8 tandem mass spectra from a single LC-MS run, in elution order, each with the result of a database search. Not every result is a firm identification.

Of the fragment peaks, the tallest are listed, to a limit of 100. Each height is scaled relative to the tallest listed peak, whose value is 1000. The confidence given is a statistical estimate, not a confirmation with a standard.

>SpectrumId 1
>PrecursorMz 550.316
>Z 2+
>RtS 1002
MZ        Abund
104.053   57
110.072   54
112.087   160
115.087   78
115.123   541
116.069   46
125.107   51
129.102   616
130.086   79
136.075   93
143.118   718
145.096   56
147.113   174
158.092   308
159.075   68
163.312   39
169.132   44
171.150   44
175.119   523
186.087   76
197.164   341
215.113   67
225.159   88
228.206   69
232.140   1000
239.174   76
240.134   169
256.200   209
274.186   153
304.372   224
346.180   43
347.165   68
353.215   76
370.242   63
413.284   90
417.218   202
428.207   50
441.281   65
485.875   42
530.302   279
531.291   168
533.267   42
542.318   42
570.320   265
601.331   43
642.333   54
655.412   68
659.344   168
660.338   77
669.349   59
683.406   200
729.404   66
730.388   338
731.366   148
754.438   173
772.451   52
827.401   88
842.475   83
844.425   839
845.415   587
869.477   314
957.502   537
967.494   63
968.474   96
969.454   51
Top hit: K[Methyl]LNAEIANGR
ID confidence: 45%
Close rivals: K[Methyl]LNAELANGR [45%]
The sequence fits with Ile and with Leu.
Observed mass: 1098.617 Da
Annotated peaks (top candidate):
Imm-R-NH3 112.09
a1 115.12
y1-NH3 158.09
y1 175.12
internal-NA 186.09
y2-NH3 215.11
a2 228.21
y2 232.14
b2-NH3 239.17
b2 256.20
y3 346.18
b3-NH3 353.22
b3 370.24
a4 413.28
y4 417.22
b4 441.28
y5 530.30
b5 570.32
a6 655.41
y6 659.34
b6 683.41
y7 730.39
b7 754.44
y8-NH3 827.40
y8 844.43
y9 957.50

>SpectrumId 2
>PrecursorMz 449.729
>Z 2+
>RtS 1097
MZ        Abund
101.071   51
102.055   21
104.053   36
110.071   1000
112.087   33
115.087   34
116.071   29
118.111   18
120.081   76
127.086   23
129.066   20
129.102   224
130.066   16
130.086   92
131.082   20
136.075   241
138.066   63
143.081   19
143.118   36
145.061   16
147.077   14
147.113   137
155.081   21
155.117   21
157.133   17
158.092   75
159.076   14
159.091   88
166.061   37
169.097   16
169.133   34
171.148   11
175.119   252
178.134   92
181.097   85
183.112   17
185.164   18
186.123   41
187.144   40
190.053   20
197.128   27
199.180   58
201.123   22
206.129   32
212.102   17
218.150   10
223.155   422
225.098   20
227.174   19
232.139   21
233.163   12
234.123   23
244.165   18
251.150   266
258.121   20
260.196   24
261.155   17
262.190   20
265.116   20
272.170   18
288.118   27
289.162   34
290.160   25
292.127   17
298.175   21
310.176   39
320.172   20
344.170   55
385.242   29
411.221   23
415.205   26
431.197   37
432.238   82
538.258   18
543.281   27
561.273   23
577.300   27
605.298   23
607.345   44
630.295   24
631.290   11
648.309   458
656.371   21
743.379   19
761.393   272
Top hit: HLSEAWR
ID confidence: 99%
Close rivals: none
Mods: none; Observed mass: 897.443 Da; Termini: one end was not made by the enzyme
Annotated peaks:
Imm-E 102.06
Imm-H 110.07
Imm-R-NH3 112.09
y1-NH3 158.09
Imm-W 159.09
y1 175.12
internal-LS-H2O 183.11
internal-LS 201.12
a2 223.16
b2 251.15
internal-AW 258.12
internal-SEA 288.12
b3-H2O 320.17
y2-NH3 344.17
y3-NH3 415.21
y3 432.24
b5 538.26
y4 561.27
y5-H2O 630.30
y5 648.31
y6-H2O 743.38
y6 761.39

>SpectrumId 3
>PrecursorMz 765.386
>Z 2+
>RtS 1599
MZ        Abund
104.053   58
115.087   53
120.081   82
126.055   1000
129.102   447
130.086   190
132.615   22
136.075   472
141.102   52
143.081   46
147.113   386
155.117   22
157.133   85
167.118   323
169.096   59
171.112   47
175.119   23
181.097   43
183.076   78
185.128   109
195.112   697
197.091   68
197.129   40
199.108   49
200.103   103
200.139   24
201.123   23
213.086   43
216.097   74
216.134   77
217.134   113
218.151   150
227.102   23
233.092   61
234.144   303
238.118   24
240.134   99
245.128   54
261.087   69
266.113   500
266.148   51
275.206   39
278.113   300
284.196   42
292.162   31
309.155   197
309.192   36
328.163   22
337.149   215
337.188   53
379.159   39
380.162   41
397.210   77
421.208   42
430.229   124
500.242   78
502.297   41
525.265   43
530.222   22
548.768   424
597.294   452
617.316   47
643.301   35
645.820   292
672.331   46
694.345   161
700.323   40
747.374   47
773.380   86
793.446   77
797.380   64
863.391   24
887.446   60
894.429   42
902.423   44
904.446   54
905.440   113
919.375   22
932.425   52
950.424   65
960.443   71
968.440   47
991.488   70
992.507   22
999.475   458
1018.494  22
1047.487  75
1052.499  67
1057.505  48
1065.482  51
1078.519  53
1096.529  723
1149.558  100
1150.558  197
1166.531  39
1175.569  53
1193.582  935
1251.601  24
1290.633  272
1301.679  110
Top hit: unassigned
Observed mass: 1528.757 Da

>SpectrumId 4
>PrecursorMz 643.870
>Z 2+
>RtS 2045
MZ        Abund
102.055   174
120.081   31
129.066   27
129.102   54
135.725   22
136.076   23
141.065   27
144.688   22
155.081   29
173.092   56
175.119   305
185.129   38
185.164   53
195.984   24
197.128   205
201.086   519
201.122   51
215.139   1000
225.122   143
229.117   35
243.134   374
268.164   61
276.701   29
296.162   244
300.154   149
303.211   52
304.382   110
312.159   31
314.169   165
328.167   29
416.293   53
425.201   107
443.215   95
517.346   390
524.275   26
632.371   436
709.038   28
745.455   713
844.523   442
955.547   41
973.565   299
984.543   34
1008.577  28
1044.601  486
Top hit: ELAEVIDTLKR
ID confidence: 75%
Close rivals: none
Observed mass: 1285.725 Da
Annotated peaks:
a1 102.06
internal-AE-CO 173.09
y1 175.12
internal-LA 185.13
internal-AE 201.09
internal-EV-CO 201.12
a2 215.14
b2-H2O 225.12
internal-EV 229.12
b2 243.13
b3-H2O 296.16
internal-AEV 300.15
y2 303.21
b3 314.17
y3 416.29
b4-H2O 425.20
b4 443.22
y4 517.35
b5-H2O 524.28
y5 632.37
y6 745.46
y7 844.52
y8-H2O 955.55
y8 973.57
y9 1044.60

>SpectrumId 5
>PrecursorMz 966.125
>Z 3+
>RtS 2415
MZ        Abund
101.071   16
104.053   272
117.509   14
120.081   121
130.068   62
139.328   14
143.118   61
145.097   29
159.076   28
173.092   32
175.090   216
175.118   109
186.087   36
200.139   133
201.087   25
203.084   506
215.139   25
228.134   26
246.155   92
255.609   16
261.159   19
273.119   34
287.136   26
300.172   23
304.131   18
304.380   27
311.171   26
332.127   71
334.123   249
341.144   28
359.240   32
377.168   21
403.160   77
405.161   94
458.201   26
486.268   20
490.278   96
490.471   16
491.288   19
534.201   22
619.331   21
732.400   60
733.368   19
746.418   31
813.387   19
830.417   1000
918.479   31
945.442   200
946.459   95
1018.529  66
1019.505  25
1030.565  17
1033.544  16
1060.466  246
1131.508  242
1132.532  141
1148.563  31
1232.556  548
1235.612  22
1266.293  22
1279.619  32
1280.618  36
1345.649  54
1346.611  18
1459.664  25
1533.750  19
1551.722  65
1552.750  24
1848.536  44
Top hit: MAMAETGQGK[Methyl]LFSANITADDPNEMIAR
ID confidence: 70%
Close rivals: MAMAE[Methyl]TGQGKLFSANITADDPNEMIAR [5%]
The doubt is over which residue is modified.
Observed mass: 2895.353 Da
Annotated peaks (top candidate):
Imm-Q 101.07
Imm-M 104.05
Imm-F 120.08
internal-TA-CO 145.10
internal-TG 159.08
internal-TA 173.09
a2 175.09
y1 175.12
internal-GQ 186.09
internal-GK[Methyl] 200.14
internal-AE 201.09
b2 203.08
internal-IT 215.14
internal-NI 228.13
y2 246.16
internal-LF 261.16
internal-SAN 273.12
internal-TGQ 287.14
internal-MAE 332.13
b3 334.12
internal-PNE 341.14
y3 359.24
a4 377.17
internal-AMAE 403.16
b4 405.16
y4 490.28
b5 534.20
y5 619.33
y6 733.37
y7-NH3 813.39
y7 830.42
y8 945.44
y9 1060.47
y10 1131.51
b11 1132.53
y11 1232.56
b12 1279.62
b12 13C 1280.62
y12 1345.65
y13 1459.66
b15 1551.72

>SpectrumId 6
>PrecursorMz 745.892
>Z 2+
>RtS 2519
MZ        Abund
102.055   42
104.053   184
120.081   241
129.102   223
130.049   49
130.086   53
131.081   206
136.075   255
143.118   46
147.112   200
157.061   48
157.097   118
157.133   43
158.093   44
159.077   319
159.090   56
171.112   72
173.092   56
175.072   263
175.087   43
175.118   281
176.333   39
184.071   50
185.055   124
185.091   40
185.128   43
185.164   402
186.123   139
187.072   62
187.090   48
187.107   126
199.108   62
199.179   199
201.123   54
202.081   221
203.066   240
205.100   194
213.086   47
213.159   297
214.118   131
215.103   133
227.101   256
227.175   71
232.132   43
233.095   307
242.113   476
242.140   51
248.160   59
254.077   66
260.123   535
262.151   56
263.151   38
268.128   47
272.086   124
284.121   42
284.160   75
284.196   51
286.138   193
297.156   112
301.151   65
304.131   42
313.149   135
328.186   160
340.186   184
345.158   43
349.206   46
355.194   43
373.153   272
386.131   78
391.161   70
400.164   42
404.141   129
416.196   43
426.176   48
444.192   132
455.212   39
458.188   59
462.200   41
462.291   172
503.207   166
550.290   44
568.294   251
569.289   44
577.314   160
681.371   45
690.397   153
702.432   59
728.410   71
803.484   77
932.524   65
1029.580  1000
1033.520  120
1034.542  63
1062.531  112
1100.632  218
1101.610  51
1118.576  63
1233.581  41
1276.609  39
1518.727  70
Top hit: SATMAPEILDLTTK
ID confidence: 99%
Close rivals: none
Mods: none; Protein match: RNA helicase (PCOR1329_LOCUS9816, A0ABN9QBJ5); Protein positions: 197-210; Observed mass: 1489.769 Da; Termini: one end was not made by the enzyme
Annotated peaks:
Imm-E 102.06
Imm-M 104.05
y1-H2O 129.10
y1-NH3 130.09
a2 131.08
y1 147.11
b2 159.08
a3 232.13
b3-H2O 242.11
y2 248.16
b3 260.12
internal-ATM 304.13
internal-PEI 340.19
y3 349.21
b4-H2O 373.15
b4 391.16
b5-H2O 444.19
b5 462.20
y4 462.29
internal-PEILD 568.29
y5 577.31
y6 690.40
y7 803.48
y8 932.52
y9 1029.58
y10 1100.63

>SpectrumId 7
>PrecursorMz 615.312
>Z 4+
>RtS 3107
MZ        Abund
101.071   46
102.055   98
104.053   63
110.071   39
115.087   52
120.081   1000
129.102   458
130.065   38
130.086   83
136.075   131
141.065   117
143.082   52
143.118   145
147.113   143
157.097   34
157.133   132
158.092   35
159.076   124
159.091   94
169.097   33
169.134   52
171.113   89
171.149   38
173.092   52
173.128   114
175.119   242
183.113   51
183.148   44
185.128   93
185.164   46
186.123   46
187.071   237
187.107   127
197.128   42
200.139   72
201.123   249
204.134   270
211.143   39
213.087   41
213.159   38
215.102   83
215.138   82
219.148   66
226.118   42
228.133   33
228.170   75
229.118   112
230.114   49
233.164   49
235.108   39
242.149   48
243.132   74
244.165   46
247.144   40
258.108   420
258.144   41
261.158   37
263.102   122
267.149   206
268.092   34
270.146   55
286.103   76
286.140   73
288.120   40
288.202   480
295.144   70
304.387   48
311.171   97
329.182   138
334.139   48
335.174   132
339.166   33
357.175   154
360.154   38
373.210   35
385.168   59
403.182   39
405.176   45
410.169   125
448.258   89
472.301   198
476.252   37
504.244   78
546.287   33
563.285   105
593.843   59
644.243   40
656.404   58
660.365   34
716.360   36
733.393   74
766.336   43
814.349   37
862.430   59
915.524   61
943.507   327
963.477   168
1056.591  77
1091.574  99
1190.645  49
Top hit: ADAVFFDVDSTVVKTEGIDLMGK isolated at M+1
ID confidence: 99%
Close rivals: none
Mods: none; Observed mass: 2457.219 Da (M+1 peak)
Annotated peaks:
Imm-E 102.06
Imm-M 104.05
Imm-F 120.08
y1-H2O 129.10
y1-NH3 130.09
y1 147.11
a2 159.08
y2-H2O 186.12
b2 187.07
y2-NH3 187.11
y2 204.13
a3 230.11
b3 258.11
internal-DAV 286.14
internal-TEG 288.12
a4 329.18
y3 335.17
b4-H2O 339.17
b4 357.18
internal-VDST 403.18
internal-FFD 410.17
y4 448.26
a5 476.25
b5 504.24
y10 2+ 546.29
y5 563.29
y7-NH3 716.36
y7 733.39
b7 766.34
y8 862.43
y9 963.48
y10 1091.57
y11 1190.65

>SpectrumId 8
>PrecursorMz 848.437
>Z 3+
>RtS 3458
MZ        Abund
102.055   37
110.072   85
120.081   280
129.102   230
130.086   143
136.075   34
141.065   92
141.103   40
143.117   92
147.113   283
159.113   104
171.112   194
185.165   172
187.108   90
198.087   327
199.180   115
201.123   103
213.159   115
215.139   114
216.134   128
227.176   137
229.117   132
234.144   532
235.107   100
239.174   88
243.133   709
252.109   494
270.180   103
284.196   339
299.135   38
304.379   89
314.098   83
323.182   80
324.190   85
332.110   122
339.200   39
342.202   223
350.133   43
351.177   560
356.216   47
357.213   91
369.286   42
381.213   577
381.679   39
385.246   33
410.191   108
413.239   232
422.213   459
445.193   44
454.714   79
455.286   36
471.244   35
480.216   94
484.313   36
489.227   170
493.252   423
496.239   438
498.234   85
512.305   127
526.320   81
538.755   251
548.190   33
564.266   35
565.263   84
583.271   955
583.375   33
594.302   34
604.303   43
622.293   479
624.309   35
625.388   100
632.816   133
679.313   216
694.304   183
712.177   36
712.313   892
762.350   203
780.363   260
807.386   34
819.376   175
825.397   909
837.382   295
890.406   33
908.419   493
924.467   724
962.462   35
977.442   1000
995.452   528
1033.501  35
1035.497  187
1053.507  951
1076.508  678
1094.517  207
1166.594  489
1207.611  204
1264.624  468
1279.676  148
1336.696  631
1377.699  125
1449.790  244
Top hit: [Carbamyl]-AHVAAEGAGSSIIGLLEVIESDFSK
ID confidence: 70%
Close rivals: [Carbamyl]-AHVAAEGASGSIIGLLEVIESDFSK [5%]
These differ by one swap of neighbours.
Observed mass: 2542.289 Da
Annotated peaks (top candidate):
Imm-E 102.06
Imm-H 110.07
Imm-F 120.08
y1-H2O 129.10
y1-NH3 130.09
internal-VA-CO 143.12
y1 147.11
internal-VA 171.11
internal-VI-CO 185.17
internal-II-CO 199.18
internal-SI 201.12
internal-VI 213.16
internal-LE-CO 215.14
y2-H2O 216.13
internal-II 227.18
internal-EV 229.12
y2 234.14
internal-FS 235.11
internal-LE 243.13
b2 252.11
internal-IIG 284.20
internal-ESD-H2O 314.10
a3 323.18
internal-LEV-H2O 324.19
internal-ESD 332.11
internal-LEV 342.20
internal-SDF 350.13
b3 351.18
internal-LLE 356.22
y3 381.21
internal-GLLE 413.24
b4 422.21
internal-IESD 445.19
internal-LLEV 455.29
internal-EVIE 471.24
b5 493.25
y4 496.24
b12-H2O 2+ 538.76
y5-H2O 565.26
y5 583.27
a6 594.30
b13 2+ 604.30
b6 622.29
b14 2+ 632.82
b7 679.31
y6-H2O 694.30
y6 712.31
y7 825.40
y8 924.47
y9-H2O 1035.50
y9 1053.51
b12-H2O 1076.51
b12 1094.52
y10 1166.59
b13 1207.61
b14 1264.62
y11 1279.68
y12 1336.70
b15 1377.70
y13 1449.79

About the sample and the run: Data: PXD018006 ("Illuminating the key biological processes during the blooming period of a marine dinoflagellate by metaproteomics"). The sample comes from Prorocentrum donghaiense. Conditions of this sample: material: cells (field phytoplankton); setting: coastal sea, dinoflagellate bloom area; extract: tryptic peptides, high-pH reversed-phase fraction. Proteins were subjected to digestion with trypsin. Spectra were acquired by HCD fragmentation; the instrument was Q Exactive HF.